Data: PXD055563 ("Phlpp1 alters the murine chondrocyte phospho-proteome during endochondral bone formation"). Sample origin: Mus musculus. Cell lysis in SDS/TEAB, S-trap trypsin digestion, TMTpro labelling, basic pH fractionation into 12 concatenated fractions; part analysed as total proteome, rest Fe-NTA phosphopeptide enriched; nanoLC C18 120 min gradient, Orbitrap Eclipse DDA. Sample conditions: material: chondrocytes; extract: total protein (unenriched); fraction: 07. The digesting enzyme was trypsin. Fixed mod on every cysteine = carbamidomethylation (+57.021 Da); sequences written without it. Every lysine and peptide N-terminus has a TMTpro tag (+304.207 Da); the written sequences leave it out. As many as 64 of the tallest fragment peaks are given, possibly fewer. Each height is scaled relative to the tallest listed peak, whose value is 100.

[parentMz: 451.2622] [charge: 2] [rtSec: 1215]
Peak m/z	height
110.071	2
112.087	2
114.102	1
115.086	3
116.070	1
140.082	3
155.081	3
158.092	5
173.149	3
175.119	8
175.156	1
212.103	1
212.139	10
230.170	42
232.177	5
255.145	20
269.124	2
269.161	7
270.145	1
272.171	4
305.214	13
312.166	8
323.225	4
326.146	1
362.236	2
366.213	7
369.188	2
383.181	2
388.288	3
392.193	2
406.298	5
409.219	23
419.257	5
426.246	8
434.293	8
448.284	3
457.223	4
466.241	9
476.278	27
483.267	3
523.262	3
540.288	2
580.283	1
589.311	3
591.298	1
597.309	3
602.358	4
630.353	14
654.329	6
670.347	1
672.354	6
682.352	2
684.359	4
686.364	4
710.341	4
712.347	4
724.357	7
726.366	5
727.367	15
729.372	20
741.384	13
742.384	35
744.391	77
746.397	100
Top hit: GGGPGPR
Chance of being right: 0.99
Calculated mass: 900.5102 Da
Bond coverage: 5 of 6
Measured neutral mass: 900.510 Da
Labelled peaks: 112.087 (immonium R-NH3), 158.092 (y1-NH3), 175.119 (y1), 212.103 (GGP internal), 255.145 (y2-NH3), 269.124 (GGPG internal), 272.171 (y2), 305.214 (tag ion), 312.166 (y3-NH3), 362.236 (b1), 409.219 (y4-NH3), 419.257 (b2), 426.246 (y4), 448.284 (a3), 466.241 (y5-NH3), 476.278 (b3), 483.267 (y5), 523.262 (y6-NH3), 540.288 (y6), 602.358 (a5), 630.353 (b5)